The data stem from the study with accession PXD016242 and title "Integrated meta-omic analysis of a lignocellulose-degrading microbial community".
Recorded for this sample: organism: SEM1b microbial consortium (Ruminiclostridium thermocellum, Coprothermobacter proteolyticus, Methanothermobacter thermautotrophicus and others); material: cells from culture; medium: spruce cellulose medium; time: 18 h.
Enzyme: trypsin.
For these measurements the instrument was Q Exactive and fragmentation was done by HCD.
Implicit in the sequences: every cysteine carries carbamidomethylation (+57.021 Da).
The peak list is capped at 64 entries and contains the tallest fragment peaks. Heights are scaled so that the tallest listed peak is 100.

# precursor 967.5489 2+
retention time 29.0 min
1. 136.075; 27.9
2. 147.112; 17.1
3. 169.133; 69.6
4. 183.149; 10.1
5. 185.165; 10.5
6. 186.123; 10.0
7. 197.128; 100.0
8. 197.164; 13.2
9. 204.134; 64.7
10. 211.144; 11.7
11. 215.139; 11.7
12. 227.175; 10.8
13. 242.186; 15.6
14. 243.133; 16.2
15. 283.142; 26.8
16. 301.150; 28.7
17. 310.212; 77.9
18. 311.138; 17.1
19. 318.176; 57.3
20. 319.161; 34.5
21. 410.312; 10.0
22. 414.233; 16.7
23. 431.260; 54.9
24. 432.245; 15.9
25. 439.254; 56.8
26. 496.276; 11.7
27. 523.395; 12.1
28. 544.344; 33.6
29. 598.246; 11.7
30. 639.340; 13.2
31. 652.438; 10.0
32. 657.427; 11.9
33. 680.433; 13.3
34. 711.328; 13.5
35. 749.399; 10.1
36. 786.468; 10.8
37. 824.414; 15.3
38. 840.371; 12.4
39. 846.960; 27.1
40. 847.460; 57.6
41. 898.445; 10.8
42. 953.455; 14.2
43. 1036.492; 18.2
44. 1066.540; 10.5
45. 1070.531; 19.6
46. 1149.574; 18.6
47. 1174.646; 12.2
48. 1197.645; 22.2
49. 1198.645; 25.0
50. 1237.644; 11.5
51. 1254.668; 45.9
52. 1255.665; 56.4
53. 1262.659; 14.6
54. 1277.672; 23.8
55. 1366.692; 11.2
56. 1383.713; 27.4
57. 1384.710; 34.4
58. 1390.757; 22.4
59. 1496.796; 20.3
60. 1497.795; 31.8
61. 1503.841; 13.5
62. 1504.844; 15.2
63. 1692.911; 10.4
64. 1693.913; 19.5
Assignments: 147.11 is y1, 204.13 is y2, 544.34 is y6, 657.43 is y7, 786.47 is y8, 1277.67 is b12, 639.34 is b12 2+, 1390.76 is b13, 186.12 is y2-H2O
Assignment: IAHVLDISVEAELGVIAGK
Confidence: highly likely, 90%
Runners-up: none close
Mods: none
Chemical formula: C87H148N22O27
Precursor mass error: -2.7 ppm
Intensity explained: 13%
Species: Tepidimicrobium xylanilyticum
Precursor neutral mass: 1933.083 Da
Order not shown by the fragments: I1-A11, G14-A17